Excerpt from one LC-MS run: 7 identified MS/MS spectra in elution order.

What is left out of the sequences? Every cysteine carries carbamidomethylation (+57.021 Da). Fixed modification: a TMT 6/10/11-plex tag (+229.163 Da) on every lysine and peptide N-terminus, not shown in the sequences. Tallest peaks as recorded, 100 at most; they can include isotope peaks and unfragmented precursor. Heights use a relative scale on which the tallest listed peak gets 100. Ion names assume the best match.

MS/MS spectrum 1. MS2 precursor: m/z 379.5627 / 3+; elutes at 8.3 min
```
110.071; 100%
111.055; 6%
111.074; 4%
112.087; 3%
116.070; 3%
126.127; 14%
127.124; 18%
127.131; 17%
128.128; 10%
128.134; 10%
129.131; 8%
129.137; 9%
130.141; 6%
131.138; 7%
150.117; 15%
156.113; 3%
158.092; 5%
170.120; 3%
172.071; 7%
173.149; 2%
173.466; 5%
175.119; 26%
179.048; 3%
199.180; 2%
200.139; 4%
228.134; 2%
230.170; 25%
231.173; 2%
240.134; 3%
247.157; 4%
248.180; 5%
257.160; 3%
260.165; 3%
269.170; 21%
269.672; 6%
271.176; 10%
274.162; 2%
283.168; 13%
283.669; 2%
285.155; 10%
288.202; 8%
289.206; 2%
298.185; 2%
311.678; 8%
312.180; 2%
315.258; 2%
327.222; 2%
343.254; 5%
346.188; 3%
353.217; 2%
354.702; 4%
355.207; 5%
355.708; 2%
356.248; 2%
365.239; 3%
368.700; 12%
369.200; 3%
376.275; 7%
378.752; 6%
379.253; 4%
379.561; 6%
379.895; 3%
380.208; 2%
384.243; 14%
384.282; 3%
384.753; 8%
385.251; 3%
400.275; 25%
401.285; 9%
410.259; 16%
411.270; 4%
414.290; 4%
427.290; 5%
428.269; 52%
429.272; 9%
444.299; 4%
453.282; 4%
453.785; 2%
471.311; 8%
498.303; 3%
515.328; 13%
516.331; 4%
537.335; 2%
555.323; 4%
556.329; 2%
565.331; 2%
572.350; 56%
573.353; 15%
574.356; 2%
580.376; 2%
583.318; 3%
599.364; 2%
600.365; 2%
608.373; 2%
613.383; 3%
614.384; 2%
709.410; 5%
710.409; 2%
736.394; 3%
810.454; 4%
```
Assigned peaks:
| m/z | ion |
|---|---|
| 175.119 | y1 |
| 288.202 | y2 |
| 401.285 | y3 |
| 515.328 | y4 |
| 572.350 | y5 |
| 709.410 | y6 |
| 355.207 | y6 2+ |
| 810.454 | y7 |
| 327.222 | b1 |
| 428.269 | b2 |
| 565.331 | b3 |
| 283.168 | b3 2+ |
| 311.678 | b4 2+ |
| 736.394 | b5 |
| 368.700 | b5 2+ |
| 158.092 | y1-NH3 |
| 271.176 | y2-NH3 |
| 498.303 | y4-NH3 |
| 555.323 | y5-NH3 |
| 410.259 | b2-H2O |
| 274.162 | b3-H2O 2+ |
| 400.275 | a2 |
| 537.335 | a3 |
| 379.561 | parent 3+ |
| 172.071 | int GN |
| 200.139 | int NI-CO |
| 228.134 | int NI |
| 285.155 | int GNI |
| 110.071 | imm. H |
| 112.087 | imm. R-NH3 |
| 230.170 | cleaved tag |
| 126.127 | tag reporter |
| 127.124 | tag reporter |
| 127.131 | tag reporter |
| 128.128 | tag reporter |
| 128.134 | tag reporter |
| 129.131 | tag reporter |
| 129.137 | tag reporter |
| 130.141 | tag reporter |
| 131.138 | tag reporter |
| 111.074 | imm. H isotope |
| 231.173 | cleaved tag isotope |
| 283.669 | b3 2+ isotope |
| 289.206 | y2 isotope |
| 312.180 | b4 2+ isotope |
| 355.708 | y6 2+ isotope |
| 369.200 | b5 2+ isotope |
| 379.895 | parent 3+ isotope |
| 429.272 | b2 isotope |
| 516.331 | y4 isotope |
| 556.329 | y5-NH3 isotope |
| 573.353 | y5 isotope |
| 574.356 | y5 2nd isotope |
| 710.409 | y6 isotope |
Best match: PTHGNIIR, probability 99%

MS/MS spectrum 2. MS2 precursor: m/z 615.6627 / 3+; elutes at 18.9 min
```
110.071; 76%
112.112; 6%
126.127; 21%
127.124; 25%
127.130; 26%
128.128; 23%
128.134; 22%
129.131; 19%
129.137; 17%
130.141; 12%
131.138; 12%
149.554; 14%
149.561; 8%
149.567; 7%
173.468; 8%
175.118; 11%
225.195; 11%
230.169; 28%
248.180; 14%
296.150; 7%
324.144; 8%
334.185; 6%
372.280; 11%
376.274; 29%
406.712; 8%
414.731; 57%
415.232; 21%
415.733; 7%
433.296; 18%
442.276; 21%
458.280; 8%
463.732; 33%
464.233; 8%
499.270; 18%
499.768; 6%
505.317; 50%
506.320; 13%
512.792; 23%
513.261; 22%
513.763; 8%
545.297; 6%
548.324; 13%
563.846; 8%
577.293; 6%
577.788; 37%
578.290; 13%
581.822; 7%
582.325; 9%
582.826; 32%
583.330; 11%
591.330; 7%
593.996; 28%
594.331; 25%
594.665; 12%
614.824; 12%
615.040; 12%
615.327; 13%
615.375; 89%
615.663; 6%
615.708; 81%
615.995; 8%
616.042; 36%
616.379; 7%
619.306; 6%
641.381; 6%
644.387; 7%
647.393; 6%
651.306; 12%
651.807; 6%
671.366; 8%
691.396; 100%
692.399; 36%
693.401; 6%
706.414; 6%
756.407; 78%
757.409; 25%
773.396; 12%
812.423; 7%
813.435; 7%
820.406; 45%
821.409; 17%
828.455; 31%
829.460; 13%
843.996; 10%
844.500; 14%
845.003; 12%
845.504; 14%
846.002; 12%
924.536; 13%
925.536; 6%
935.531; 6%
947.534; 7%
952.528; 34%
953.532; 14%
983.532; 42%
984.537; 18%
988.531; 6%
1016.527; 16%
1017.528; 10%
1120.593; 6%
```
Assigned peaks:
| m/z | ion |
|---|---|
| 376.274 | y1 |
| 505.317 | y2 |
| 691.396 | y3 |
| 828.455 | y4 |
| 414.731 | y4 2+ |
| 512.792 | y6 2+ |
| 591.330 | b3 |
| 820.406 | b5 |
| 1016.527 | b7 |
| 577.293 | b8 2+ |
| 641.381 | b4-CH4SO |
| 756.407 | b5-CH4SO |
| 952.528 | b7-CH4SO |
| 988.531 | a7 |
| 593.996 | parent-CH4SO 3+ |
| 615.327 | parent 3+ |
| 334.185 | int PVH |
| 110.071 | imm. H |
| 230.169 | cleaved tag |
| 126.127 | tag reporter |
| 127.124 | tag reporter |
| 127.130 | tag reporter |
| 128.128 | tag reporter |
| 128.134 | tag reporter |
| 129.131 | tag reporter |
| 129.137 | tag reporter |
| 130.141 | tag reporter |
| 131.138 | tag reporter |
| 415.232 | y4 2+ isotope |
| 415.733 | y4 2+ 2nd isotope |
| 506.320 | y2 isotope |
| 594.331 | parent-CH4SO 3+ isotope |
| 594.665 | parent-CH4SO 3+ 2nd isotope |
| 615.663 | parent 3+ isotope |
| 615.995 | parent 3+ 2nd isotope |
| 692.399 | y3 isotope |
| 693.401 | y3 2nd isotope |
| 757.409 | b5-CH4SO isotope |
| 821.409 | b5 isotope |
| 829.460 | y4 isotope |
| 953.532 | b7-CH4SO isotope |
| 1017.528 | b7 isotope |
Best match: M(+15.99)ITNDPVHWEK at M+1, probability 99%

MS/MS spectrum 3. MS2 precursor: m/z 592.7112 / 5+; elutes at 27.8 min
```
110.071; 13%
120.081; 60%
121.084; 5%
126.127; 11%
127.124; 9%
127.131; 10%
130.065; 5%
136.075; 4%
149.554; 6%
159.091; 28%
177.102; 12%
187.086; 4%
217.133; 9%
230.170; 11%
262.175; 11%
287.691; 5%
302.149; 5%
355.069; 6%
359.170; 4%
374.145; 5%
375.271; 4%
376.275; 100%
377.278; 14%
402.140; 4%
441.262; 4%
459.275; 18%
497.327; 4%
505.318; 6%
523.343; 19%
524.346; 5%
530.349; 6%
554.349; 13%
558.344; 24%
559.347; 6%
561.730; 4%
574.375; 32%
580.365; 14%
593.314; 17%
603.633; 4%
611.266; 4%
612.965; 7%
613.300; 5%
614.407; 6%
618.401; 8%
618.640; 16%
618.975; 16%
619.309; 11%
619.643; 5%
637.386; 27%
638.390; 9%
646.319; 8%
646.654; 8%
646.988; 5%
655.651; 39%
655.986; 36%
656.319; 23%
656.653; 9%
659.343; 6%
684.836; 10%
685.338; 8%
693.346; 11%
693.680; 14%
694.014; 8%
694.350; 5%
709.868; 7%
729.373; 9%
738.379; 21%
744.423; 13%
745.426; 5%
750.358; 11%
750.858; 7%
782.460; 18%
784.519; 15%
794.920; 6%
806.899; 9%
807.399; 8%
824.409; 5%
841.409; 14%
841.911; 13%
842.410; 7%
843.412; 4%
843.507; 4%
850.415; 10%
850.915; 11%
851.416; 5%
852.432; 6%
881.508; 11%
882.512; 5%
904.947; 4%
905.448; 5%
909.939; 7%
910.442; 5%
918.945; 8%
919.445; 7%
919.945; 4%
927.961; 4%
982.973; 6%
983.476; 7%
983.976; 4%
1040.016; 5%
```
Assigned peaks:
| m/z | ion |
|---|---|
| 376.275 | y1 |
| 523.343 | y2 |
| 262.175 | y2 2+ |
| 580.365 | y3 |
| 637.386 | y4 |
| 881.508 | y6 |
| 441.262 | y6 2+ |
| 459.275 | b3 |
| 558.344 | b4 |
| 744.423 | b5 |
| 684.836 | b10 2+ |
| 750.358 | b11 2+ |
| 806.899 | b12 2+ |
| 850.415 | b13 2+ |
| 918.945 | b14 2+ |
| 612.965 | b14 3+ |
| 982.973 | b15 2+ |
| 655.651 | b15 3+ |
| 693.346 | b16 3+ |
| 841.409 | b13-H2O 2+ |
| 909.939 | b14-H2O 2+ |
| 530.349 | a4 |
| 302.149 | int PFG |
| 359.170 | int PFGG |
| 110.071 | imm. H |
| 120.081 | imm. F |
| 159.091 | imm. W |
| 230.170 | cleaved tag |
| 126.127 | tag reporter |
| 127.124 | tag reporter |
| 127.131 | tag reporter |
| 121.084 | imm. F isotope |
| 377.278 | y1 isotope |
| 524.346 | y2 isotope |
| 559.347 | b4 isotope |
| 613.300 | b14 3+ isotope |
| 638.390 | y4 isotope |
| 655.986 | b15 3+ isotope |
| 656.319 | b15 3+ 2nd isotope |
| 656.653 | b15 3+ 3rd isotope |
| 685.338 | b10 2+ isotope |
| 693.680 | b16 3+ isotope |
| 694.014 | b16 3+ 2nd isotope |
| 694.350 | b16 3+ 3rd isotope |
| 745.426 | b5 isotope |
| 750.858 | b11 2+ isotope |
| 807.399 | b12 2+ isotope |
| 841.911 | b13-H2O 2+ isotope |
| 842.410 | b13-H2O 2+ 2nd isotope |
| 850.915 | b13 2+ isotope |
| 851.416 | b13 2+ 2nd isotope |
| 882.512 | y6 isotope |
| 910.442 | b14-H2O 2+ isotope |
| 919.445 | b14 2+ isotope |
| 919.945 | b14 2+ 2nd isotope |
| 983.476 | b15 2+ isotope |
| 983.976 | b15 2+ 2nd isotope |
Best match: AGTVWVNCHNMLSHQLPFGGFK at M+1, probability 99%

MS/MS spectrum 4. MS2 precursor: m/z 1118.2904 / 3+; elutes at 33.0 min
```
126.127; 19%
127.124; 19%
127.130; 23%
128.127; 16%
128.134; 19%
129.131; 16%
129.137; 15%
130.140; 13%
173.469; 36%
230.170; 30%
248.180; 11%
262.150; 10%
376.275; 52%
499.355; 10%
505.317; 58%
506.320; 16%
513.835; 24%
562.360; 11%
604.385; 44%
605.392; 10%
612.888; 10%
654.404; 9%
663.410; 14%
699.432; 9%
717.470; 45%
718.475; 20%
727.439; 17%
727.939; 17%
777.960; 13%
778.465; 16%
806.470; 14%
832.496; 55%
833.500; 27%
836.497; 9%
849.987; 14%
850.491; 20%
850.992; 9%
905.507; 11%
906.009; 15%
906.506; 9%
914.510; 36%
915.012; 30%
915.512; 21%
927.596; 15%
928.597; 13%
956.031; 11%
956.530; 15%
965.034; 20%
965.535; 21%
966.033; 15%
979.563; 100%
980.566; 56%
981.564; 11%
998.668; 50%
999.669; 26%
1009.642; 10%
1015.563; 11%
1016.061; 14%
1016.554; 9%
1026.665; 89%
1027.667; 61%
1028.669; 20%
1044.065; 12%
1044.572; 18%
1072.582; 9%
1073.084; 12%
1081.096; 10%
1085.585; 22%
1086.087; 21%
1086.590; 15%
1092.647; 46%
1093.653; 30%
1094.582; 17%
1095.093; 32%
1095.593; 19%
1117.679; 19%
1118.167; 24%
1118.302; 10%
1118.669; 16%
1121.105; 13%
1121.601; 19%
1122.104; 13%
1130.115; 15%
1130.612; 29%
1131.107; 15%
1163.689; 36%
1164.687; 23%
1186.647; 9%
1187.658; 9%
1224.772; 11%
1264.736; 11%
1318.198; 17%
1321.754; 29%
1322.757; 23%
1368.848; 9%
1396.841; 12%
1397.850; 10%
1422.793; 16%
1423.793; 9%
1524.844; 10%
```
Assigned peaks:
| m/z | ion |
|---|---|
| 376.275 | y1 |
| 505.317 | y2 |
| 604.385 | y3 |
| 717.470 | y4 |
| 832.496 | y5 |
| 979.563 | y6 |
| 1092.647 | y7 |
| 1163.689 | y8 |
| 1264.736 | y9 |
| 1321.754 | y10 |
| 1422.793 | y11 |
| 499.355 | b2 |
| 927.596 | b6 |
| 1026.665 | b7 |
| 513.835 | b7 2+ |
| 562.360 | b8 2+ |
| 1224.772 | b9 |
| 612.888 | b9 2+ |
| 663.410 | b10 2+ |
| 1396.841 | b11 |
| 727.439 | b12 2+ |
| 777.960 | b13 2+ |
| 806.470 | b14 2+ |
| 849.987 | b15 2+ |
| 914.510 | b16 2+ |
| 965.034 | b17 2+ |
| 1015.563 | b18 2+ |
| 1044.065 | b19 2+ |
| 1094.582 | b20 2+ |
| 1130.115 | b21 2+ |
| 1186.647 | b22 2+ |
| 1009.642 | b7-NH3 |
| 654.404 | b10-H2O 2+ |
| 905.507 | b16-H2O 2+ |
| 956.031 | b17-H2O 2+ |
| 1085.585 | b20-H2O 2+ |
| 1121.105 | b21-H2O 2+ |
| 998.668 | a7 |
| 1368.848 | a11 |
| 230.170 | cleaved tag |
| 126.127 | tag reporter |
| 127.124 | tag reporter |
| 127.130 | tag reporter |
| 128.127 | tag reporter |
| 128.134 | tag reporter |
| 129.131 | tag reporter |
| 129.137 | tag reporter |
| 130.140 | tag reporter |
| 506.320 | y2 isotope |
| 605.392 | y3 isotope |
| 718.475 | y4 isotope |
| 727.939 | b12 2+ isotope |
| 778.465 | b13 2+ isotope |
| 833.500 | y5 isotope |
| 850.491 | b15 2+ isotope |
| 850.992 | b15 2+ 2nd isotope |
| 906.009 | b16-H2O 2+ isotope |
| 906.506 | b16-H2O 2+ 2nd isotope |
| 915.012 | b16 2+ isotope |
| 915.512 | b16 2+ 2nd isotope |
| 928.597 | b6 isotope |
| 956.530 | b17-H2O 2+ isotope |
| 965.535 | b17 2+ isotope |
| 966.033 | b17 2+ 2nd isotope |
| 980.566 | y6 isotope |
| 981.564 | y6 2nd isotope |
| 999.669 | a7 isotope |
| 1016.061 | b18 2+ isotope |
| 1016.554 | b18 2+ 2nd isotope |
| 1027.667 | b7 isotope |
| 1028.669 | b7 2nd isotope |
| 1044.572 | b19 2+ isotope |
| 1086.087 | b20-H2O 2+ isotope |
| 1086.590 | b20-H2O 2+ 2nd isotope |
| 1093.653 | y7 isotope |
| 1095.093 | b20 2+ isotope |
| 1095.593 | b20 2+ 2nd isotope |
| 1121.601 | b21-H2O 2+ isotope |
| 1122.104 | b21-H2O 2+ 2nd isotope |
| 1130.612 | b21 2+ isotope |
| 1131.107 | b21 2+ 2nd isotope |
| 1164.687 | y8 isotope |
| 1322.757 | y10 isotope |
| 1397.850 | b11 isotope |
| 1423.793 | y11 isotope |
Best match: LRPFIAVPTTAGTGSETTGTAIFDLVEK at M+2, probability 99%

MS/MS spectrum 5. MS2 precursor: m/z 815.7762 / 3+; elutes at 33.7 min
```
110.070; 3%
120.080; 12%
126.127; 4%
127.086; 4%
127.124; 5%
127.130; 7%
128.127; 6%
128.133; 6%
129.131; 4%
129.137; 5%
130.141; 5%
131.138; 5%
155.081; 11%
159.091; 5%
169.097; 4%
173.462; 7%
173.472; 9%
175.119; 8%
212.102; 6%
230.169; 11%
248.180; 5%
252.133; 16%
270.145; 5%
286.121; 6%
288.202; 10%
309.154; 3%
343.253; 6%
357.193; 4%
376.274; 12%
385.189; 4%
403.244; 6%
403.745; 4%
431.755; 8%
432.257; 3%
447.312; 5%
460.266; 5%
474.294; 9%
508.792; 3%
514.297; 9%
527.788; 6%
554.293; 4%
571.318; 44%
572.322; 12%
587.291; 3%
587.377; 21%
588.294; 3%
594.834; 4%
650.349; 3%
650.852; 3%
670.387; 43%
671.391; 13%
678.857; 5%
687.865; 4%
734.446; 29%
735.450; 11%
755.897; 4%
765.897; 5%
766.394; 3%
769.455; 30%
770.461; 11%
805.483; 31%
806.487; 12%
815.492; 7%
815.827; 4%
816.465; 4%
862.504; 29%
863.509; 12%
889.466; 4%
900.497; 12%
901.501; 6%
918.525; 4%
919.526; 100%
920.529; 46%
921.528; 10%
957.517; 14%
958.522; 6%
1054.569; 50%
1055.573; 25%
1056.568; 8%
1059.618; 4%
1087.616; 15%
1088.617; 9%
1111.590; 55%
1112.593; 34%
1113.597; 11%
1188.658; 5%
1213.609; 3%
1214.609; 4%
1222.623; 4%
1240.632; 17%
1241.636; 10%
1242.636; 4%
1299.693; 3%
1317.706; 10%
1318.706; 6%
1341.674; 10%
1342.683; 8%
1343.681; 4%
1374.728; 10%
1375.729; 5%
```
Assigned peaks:
| m/z | ion |
|---|---|
| 175.119 | y1 |
| 288.202 | y2 |
| 514.297 | y4 |
| 571.318 | y5 |
| 670.387 | y6 |
| 769.455 | y7 |
| 900.497 | y8 |
| 957.517 | y9 |
| 1054.569 | y10 |
| 527.788 | y10 2+ |
| 1111.590 | y11 |
| 1240.632 | y12 |
| 1341.674 | y13 |
| 343.253 | b1 |
| 474.294 | b2 |
| 587.377 | b3 |
| 734.446 | b4 |
| 805.483 | b5 |
| 862.504 | b6 |
| 919.526 | b7 |
| 554.293 | y5-NH3 |
| 1222.623 | y12-H2O |
| 127.086 | int GP-CO |
| 155.081 | int GP |
| 212.102 | int GPG |
| 286.121 | int PGM |
| 385.189 | int PGMV |
| 120.080 | imm. F |
| 230.169 | cleaved tag |
| 126.127 | tag reporter |
| 127.124 | tag reporter |
| 127.130 | tag reporter |
| 128.127 | tag reporter |
| 128.133 | tag reporter |
| 129.131 | tag reporter |
| 129.137 | tag reporter |
| 130.141 | tag reporter |
| 131.138 | tag reporter |
| 572.322 | y5 isotope |
| 671.391 | y6 isotope |
| 735.450 | b4 isotope |
| 770.461 | y7 isotope |
| 806.487 | b5 isotope |
| 863.509 | b6 isotope |
| 901.501 | y8 isotope |
| 920.529 | b7 isotope |
| 921.528 | b7 2nd isotope |
| 958.522 | y9 isotope |
| 1055.573 | y10 isotope |
| 1056.568 | y10 2nd isotope |
| 1112.593 | y11 isotope |
| 1113.597 | y11 2nd isotope |
| 1241.636 | y12 isotope |
| 1242.636 | y12 2nd isotope |
| 1342.683 | y13 isotope |
| 1343.681 | y13 2nd isotope |
Best match: IMLFAGGP(+15.99)ATEGPGMVVGPELR at M+1, probability 90%

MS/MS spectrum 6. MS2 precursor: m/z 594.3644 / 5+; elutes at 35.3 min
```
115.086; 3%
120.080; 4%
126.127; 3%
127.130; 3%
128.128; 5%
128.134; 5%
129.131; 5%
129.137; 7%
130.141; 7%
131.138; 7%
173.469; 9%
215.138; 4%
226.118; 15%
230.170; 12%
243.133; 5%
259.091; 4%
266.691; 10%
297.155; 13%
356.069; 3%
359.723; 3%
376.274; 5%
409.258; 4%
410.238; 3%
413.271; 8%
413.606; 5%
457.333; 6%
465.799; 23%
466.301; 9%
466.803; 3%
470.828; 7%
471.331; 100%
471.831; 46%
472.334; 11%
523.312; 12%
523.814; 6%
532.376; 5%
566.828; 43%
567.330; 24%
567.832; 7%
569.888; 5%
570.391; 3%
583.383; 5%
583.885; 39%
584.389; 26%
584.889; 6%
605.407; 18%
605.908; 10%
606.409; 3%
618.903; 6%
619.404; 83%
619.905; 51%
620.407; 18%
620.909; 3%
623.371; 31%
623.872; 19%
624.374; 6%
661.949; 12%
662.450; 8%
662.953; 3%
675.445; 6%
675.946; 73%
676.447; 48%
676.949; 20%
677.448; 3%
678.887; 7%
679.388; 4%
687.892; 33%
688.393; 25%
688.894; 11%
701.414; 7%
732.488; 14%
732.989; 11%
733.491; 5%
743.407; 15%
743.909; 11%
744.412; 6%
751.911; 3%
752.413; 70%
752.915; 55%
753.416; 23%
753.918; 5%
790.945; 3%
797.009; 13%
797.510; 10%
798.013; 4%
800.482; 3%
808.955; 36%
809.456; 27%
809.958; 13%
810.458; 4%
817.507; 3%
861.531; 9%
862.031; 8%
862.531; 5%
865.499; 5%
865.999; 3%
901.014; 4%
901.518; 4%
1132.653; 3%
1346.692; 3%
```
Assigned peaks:
| m/z | ion |
|---|---|
| 376.274 | y1 |
| 532.376 | y2 |
| 266.691 | y2 2+ |
| 359.723 | y4 2+ |
| 817.507 | y5 |
| 409.258 | y5 2+ |
| 465.799 | y6 2+ |
| 523.312 | y7 2+ |
| 1132.653 | y8 |
| 566.828 | y8 2+ |
| 623.371 | y9 2+ |
| 687.892 | y10 2+ |
| 752.413 | y11 2+ |
| 808.955 | y12 2+ |
| 865.499 | y13 2+ |
| 901.014 | y14 2+ |
| 471.331 | b5 2+ |
| 583.885 | b7 2+ |
| 619.404 | b8 2+ |
| 675.946 | b9 2+ |
| 732.488 | b10 2+ |
| 797.009 | b11 2+ |
| 861.531 | b12 2+ |
| 701.414 | y4-NH3 |
| 800.482 | y5-NH3 |
| 678.887 | y10-H2O 2+ |
| 743.407 | y11-H2O 2+ |
| 215.138 | int IE-CO |
| 226.118 | int PQ |
| 243.133 | int IE |
| 259.091 | int EE |
| 297.155 | int PQA |
| 410.238 | int PQAL |
| 230.170 | cleaved tag |
| 126.127 | tag reporter |
| 127.130 | tag reporter |
| 128.128 | tag reporter |
| 128.134 | tag reporter |
| 129.131 | tag reporter |
| 129.137 | tag reporter |
| 130.141 | tag reporter |
| 131.138 | tag reporter |
| 466.301 | y6 2+ isotope |
| 466.803 | y6 2+ 2nd isotope |
| 471.831 | b5 2+ isotope |
| 472.334 | b5 2+ 2nd isotope |
| 523.814 | y7 2+ isotope |
| 567.330 | y8 2+ isotope |
| 567.832 | y8 2+ 2nd isotope |
| 584.389 | b7 2+ isotope |
| 584.889 | b7 2+ 2nd isotope |
| 619.905 | b8 2+ isotope |
| 620.407 | b8 2+ 2nd isotope |
| 620.909 | b8 2+ 3rd isotope |
| 623.872 | y9 2+ isotope |
| 624.374 | y9 2+ 2nd isotope |
| 676.447 | b9 2+ isotope |
| 676.949 | b9 2+ 2nd isotope |
| 677.448 | b9 2+ 3rd isotope |
| 679.388 | y10-H2O 2+ isotope |
| 688.393 | y10 2+ isotope |
| 688.894 | y10 2+ 2nd isotope |
| 732.989 | b10 2+ isotope |
| 733.491 | b10 2+ 2nd isotope |
| 743.909 | y11-H2O 2+ isotope |
| 744.412 | y11-H2O 2+ 2nd isotope |
| 752.915 | y11 2+ isotope |
| 753.416 | y11 2+ 2nd isotope |
| 753.918 | y11 2+ 3rd isotope |
| 797.510 | b11 2+ isotope |
| 798.013 | b11 2+ 2nd isotope |
| 809.456 | y12 2+ isotope |
| 809.958 | y12 2+ 2nd isotope |
| 810.458 | y12 2+ 3rd isotope |
| 862.031 | b12 2+ isotope |
| 862.531 | b12 2+ 2nd isotope |
| 865.999 | y13 2+ isotope |
| 901.518 | y14 2+ isotope |
Best match: AGLIKPQALIEELSDLVADRK at M+1, probability 99%

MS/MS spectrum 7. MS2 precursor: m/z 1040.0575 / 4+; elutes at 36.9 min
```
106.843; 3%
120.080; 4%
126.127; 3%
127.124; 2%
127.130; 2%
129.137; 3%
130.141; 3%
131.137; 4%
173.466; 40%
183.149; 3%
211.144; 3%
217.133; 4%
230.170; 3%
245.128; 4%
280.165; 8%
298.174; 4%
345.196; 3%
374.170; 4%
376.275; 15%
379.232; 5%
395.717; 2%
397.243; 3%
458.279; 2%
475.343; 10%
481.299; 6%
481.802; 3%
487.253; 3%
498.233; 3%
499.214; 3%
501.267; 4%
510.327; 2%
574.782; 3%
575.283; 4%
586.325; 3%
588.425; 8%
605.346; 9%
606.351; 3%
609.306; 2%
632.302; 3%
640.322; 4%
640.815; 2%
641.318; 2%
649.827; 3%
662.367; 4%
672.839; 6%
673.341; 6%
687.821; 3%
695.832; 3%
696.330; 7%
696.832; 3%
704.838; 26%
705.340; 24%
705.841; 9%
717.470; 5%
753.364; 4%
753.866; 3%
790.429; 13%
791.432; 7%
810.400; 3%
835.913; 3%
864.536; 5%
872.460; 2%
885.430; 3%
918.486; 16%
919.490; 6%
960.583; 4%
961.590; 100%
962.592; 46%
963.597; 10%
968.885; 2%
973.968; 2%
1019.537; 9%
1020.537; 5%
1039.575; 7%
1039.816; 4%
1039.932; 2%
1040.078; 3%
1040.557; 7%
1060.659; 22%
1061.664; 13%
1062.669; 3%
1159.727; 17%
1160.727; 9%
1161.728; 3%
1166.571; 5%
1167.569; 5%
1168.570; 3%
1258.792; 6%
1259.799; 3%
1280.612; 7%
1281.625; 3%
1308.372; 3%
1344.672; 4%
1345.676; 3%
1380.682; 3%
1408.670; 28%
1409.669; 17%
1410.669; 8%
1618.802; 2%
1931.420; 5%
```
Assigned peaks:
| m/z | ion |
|---|---|
| 376.275 | y1 |
| 475.343 | y2 |
| 588.425 | y3 |
| 717.470 | y4 |
| 864.536 | y5 |
| 961.590 | y6 |
| 481.299 | y6 2+ |
| 1060.659 | y7 |
| 1159.727 | y8 |
| 1258.792 | y9 |
| 345.196 | b1 |
| 458.279 | b2 |
| 605.346 | b3 |
| 662.367 | b4 |
| 790.429 | b5 |
| 918.486 | b6 |
| 1019.537 | b7 |
| 1166.571 | b8 |
| 1280.612 | b9 |
| 1408.670 | b10 |
| 1618.802 | b12 |
| 1344.672 | b10-CH4SO |
| 1380.682 | a10 |
| 183.149 | int PL-CO |
| 211.144 | int PL |
| 217.133 | int PF-CO |
| 245.128 | int PF |
| 280.165 | int PLS-H2O |
| 298.174 | int PLS |
| 374.170 | int PFE |
| 397.243 | int PLSV |
| 487.253 | int PFEL |
| 510.327 | int PLSVL |
| 586.325 | int PFELV |
| 120.080 | imm. F |
| 230.170 | cleaved tag |
| 126.127 | tag reporter |
| 127.124 | tag reporter |
| 127.130 | tag reporter |
| 129.137 | tag reporter |
| 130.141 | tag reporter |
| 131.137 | tag reporter |
| 481.802 | y6 2+ isotope |
| 606.351 | b3 isotope |
| 791.432 | b5 isotope |
| 919.490 | b6 isotope |
| 962.592 | y6 isotope |
| 963.597 | y6 2nd isotope |
| 1020.537 | b7 isotope |
| 1061.664 | y7 isotope |
| 1062.669 | y7 2nd isotope |
| 1160.727 | y8 isotope |
| 1161.728 | y8 2nd isotope |
| 1167.569 | b8 isotope |
| 1168.570 | b8 2nd isotope |
| 1259.799 | y9 isotope |
| 1281.625 | b9 isotope |
| 1345.676 | b10-CH4SO isotope |
| 1409.669 | b10 isotope |
| 1410.669 | b10 2nd isotope |
Best match: DLFGQQTM(+15.99)NQPLSVLTGASAGATESFVVVPFELVK at M+2, probability 99%

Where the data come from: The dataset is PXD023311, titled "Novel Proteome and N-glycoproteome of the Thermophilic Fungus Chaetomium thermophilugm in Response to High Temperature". Sample source (organism): Thermochaetoides thermophila. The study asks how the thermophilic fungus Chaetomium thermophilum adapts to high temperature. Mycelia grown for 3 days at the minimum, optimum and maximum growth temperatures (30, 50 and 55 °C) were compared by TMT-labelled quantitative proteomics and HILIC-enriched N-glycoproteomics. Experimental condition: strain: CGMCC 3.17990; material: mycelium; medium: CCM medium; time: 3 days growth; temperature: 30, 50 and 55 °C mixed in one TMT set; fraction: 17. The proteins had been digested by trypsin. Acquired on Q Exactive Plus with HCD.